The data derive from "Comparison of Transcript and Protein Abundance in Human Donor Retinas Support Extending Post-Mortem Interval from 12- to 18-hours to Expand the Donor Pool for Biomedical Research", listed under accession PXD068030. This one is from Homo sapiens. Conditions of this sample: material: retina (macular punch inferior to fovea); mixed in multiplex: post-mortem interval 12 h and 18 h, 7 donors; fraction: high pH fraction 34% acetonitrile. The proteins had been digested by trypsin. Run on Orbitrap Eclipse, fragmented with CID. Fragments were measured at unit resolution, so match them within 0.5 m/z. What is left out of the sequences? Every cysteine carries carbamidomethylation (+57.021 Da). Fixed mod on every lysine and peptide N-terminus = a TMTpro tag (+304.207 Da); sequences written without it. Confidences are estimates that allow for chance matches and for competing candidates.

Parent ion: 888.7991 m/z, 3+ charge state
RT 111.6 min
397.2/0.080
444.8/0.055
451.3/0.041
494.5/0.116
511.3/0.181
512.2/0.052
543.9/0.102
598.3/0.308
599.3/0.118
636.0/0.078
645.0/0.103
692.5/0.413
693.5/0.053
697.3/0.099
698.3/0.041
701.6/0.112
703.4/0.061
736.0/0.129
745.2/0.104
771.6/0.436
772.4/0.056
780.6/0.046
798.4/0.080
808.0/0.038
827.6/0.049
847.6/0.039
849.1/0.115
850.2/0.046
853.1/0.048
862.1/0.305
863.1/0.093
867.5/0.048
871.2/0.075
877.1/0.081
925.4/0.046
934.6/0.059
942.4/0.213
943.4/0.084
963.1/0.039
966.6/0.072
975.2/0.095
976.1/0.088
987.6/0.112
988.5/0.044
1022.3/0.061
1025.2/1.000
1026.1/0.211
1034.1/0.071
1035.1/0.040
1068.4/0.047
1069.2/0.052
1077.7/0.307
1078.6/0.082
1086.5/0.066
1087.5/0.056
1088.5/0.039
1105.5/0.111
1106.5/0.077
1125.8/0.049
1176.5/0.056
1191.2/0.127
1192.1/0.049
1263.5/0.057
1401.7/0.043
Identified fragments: 1025.2: b18-H2O++, 771.6: b13-H2O++, 692.5: b11-H2O++, 598.3: y5, 1077.7: b19++, 862.1: b14++, 942.4: y9, 511.3: y4, 736.0: b12-H2O++, 1191.2: b21++, 599.3: y5 M+1, 494.5: b7++, 987.6: b7, 701.6: b11++, 1105.5: y10, 745.2: b12++, 645.0: b10++, 543.9: b8++, 697.3: y6, 943.4: y9 M+1, 397.2: y3, 798.4: y7, 1106.5: y10 M+1, 1034.1: b18++, 1086.5: b8, 703.4: b4, 1263.5: y12, 1176.5: y11, 512.2: y4 M+1, 867.5: y8-H2O, 988.5: b7 M+1, 1401.7: b11, 698.3: y6 M+1
Call: DALVNAVVDSLSAYGSTVSNLQH
Confidence in the match: almost certain
Not ruled out: none in contention
Modifications: only the fixed ones; Chemical formula: C109[13C]7H187N29[15N]2O40; Calculated mass: 2663.3727 Da; Precursor error: +1.0 ppm; Protein match: Protein transport protein Sec24B (SEC24B, O95487); Protein positions: 1040-1062; Measured neutral mass: 2663.375 Da; Peptide ends: one end was not made by the enzyme; Order taken from the database: D1-V4, N5-V7, D9-S10, G15-S16, Q22-H23